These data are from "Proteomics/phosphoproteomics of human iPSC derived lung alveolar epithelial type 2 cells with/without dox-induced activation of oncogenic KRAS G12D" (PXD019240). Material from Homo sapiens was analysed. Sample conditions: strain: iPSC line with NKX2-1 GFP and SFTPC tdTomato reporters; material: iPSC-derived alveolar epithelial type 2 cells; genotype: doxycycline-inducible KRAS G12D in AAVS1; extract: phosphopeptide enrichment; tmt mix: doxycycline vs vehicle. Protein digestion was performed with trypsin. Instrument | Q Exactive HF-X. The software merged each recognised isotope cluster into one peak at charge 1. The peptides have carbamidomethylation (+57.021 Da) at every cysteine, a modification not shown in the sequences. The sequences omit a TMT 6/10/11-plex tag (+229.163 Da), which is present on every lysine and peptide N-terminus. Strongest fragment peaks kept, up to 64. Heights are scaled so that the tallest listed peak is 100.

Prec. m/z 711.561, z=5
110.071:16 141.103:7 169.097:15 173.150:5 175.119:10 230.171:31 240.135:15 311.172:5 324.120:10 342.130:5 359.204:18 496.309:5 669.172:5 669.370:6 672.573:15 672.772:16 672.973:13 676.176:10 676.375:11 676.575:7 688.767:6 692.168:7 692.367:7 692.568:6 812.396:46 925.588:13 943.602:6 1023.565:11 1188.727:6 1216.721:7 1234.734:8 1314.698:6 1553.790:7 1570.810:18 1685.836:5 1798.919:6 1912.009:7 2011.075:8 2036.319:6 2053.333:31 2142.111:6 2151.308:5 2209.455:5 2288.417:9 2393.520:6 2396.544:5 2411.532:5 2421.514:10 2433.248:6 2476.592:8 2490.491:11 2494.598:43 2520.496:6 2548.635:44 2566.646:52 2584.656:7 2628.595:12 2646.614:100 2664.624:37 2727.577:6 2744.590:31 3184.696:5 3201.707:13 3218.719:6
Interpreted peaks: 175.12 y1 +R, 359.20 y3 +PS, 812.40 y6 +HCR, 1570.81 y11, 1685.84 y12 +D, 1798.92 y13 +L, 1912.01 y14 +I, 2011.08 y15 +V, 2142.11 y16 +M, 2433.25 y19 +PGH, 1553.79 y11-NH3, 1023.57 b5-H3PO4, 1314.70 b8-H3PO4, 110.07 imm. H, 230.17 tag ion
Candidates:
#1 IS[Phospho]SKS[Phospho]PGHMVILDQTKGDHCRPSR | about even, 50%
#2 ISS[Phospho]KS[Phospho]PGHMVILDQTKGDHCRPSR | less likely, 30%
#3 IS[Phospho]S[Phospho]KSPGHMVILDQTKGDHCRPSR | less likely, 10%
Observed mass: 3552.769 Da